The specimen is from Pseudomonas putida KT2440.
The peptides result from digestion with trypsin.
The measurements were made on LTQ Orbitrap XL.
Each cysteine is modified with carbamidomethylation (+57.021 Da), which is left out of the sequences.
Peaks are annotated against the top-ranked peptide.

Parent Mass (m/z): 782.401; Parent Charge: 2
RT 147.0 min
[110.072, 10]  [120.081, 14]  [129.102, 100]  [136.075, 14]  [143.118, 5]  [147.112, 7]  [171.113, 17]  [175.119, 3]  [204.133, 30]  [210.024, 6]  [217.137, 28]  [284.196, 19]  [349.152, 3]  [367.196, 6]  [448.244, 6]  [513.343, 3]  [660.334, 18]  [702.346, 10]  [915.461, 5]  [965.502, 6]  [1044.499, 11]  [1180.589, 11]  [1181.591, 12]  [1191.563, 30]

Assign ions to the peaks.
147.112 y1
204.133 y2
367.196 y3
702.346 y6
915.461 y8
1044.499 y9
1191.563 y10
660.334 y11(2+)
129.102 y1-H2O
217.137 a2
120.081 immonium F
136.075 immonium Y

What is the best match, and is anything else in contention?
MLKFENVSTFYGK
Match probability: 90%

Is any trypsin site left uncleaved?
1 missed, following K3.

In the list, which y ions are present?
y1, y2, y3, y6, y8, y9, y10 and y11.

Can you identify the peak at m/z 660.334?
That peak, m/z 660.334, is y11(2+): the last 11 residues (KFENVSTFYGK), charge 2+.

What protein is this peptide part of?
High-affinity branched-chain amino acid transport ATP-binding protein (livF-I, Q88NR8), residues 1 to 13.